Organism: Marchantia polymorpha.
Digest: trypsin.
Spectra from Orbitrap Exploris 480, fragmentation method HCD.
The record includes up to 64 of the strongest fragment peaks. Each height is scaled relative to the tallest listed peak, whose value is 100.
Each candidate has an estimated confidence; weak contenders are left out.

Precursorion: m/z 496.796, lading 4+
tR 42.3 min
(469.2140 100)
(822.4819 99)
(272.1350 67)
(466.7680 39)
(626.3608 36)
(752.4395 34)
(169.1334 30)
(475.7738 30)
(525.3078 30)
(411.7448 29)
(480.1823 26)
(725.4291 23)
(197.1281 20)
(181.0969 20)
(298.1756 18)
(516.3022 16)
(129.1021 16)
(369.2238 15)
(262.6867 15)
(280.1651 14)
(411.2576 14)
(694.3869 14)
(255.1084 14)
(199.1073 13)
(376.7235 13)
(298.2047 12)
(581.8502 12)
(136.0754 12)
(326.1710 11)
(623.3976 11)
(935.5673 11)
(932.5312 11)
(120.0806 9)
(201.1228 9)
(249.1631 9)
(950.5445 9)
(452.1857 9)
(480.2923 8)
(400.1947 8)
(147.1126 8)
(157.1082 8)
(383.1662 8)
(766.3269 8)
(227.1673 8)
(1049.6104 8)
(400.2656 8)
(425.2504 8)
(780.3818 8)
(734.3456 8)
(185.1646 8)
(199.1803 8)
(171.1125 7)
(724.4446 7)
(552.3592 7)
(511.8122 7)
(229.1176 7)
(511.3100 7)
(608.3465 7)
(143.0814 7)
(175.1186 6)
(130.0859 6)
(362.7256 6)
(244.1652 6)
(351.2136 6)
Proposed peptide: RKPVAAEPTVLPVEPPRK, 99%
Mods: none
Calculated monoisotopic mass: 1983.1629 Da
Bonds covered: 12 of 17
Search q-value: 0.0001
Precursor neutral mass: 1983.155 Da
Matched peaks: 822.4819 y7 | 466.7680 b9-H2O^2+ | 626.3608 y5 | 752.4395 b7 | 169.1334 internal PV-CO | 475.7738 b9^2+ | 525.3078 b10^2+ | 411.7448 y7^2+ | 725.4291 y6 | 197.1281 internal PV | 181.0969 internal PT-H2O | 298.1756 internal PTV | 516.3022 b10-H2O^2+ | 129.1021 y1-H2O | 280.1651 internal PTV-H2O | 411.2576 internal PTVL | 199.1073 internal PT | 376.7235 b7^2+ | 581.8502 b11^2+ | 326.1710 internal PVE | 623.3976 b6 | 935.5673 y8 | 932.5312 b9-H2O | 201.1228 internal TV | 249.1631 y4^2+ | 950.5445 b9 | 480.2923 y4-NH3 | 147.1126 y1 | 1049.6104 b10 | 400.2656 y3 | 425.2504 b8^2+ | 171.1125 internal VA | 724.4446 a7 | 552.3592 b5 | 229.1176 internal VE | 608.3465 y5-H2O | 143.0814 internal AA | 130.0859 y1-NH3 | 351.2136 internal PPR